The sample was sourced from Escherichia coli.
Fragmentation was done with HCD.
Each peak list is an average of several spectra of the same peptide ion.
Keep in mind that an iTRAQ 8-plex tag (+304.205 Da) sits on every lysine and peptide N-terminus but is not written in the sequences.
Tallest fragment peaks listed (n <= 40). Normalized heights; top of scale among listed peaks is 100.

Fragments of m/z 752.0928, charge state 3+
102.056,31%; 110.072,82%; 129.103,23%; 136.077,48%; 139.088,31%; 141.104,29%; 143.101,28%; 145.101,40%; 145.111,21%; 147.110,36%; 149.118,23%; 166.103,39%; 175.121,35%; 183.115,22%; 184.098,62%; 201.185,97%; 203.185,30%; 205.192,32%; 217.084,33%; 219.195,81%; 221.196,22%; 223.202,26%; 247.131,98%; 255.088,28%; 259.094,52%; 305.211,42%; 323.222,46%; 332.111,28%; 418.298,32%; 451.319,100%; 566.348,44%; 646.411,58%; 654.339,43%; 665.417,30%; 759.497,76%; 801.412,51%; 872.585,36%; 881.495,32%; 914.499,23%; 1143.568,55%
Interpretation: IDIIITDDAVSEVDK
How sure: secure
Modified residues: only the fixed ones | Calculated mass: 2253.2565 Da | Share of listed intensity explained: 29% | Bond coverage: 8 of 14 | Stretches of unproven order: D2-I3, T6-V10, S11-E12
Marked peaks:
mz,ion
102.056,immonium E
305.211,tag ion
332.111,int TDD
418.298,b1
451.319,y1
566.348,y2
646.411,b3
665.417,y3
759.497,b4
872.585,b5
881.495,y5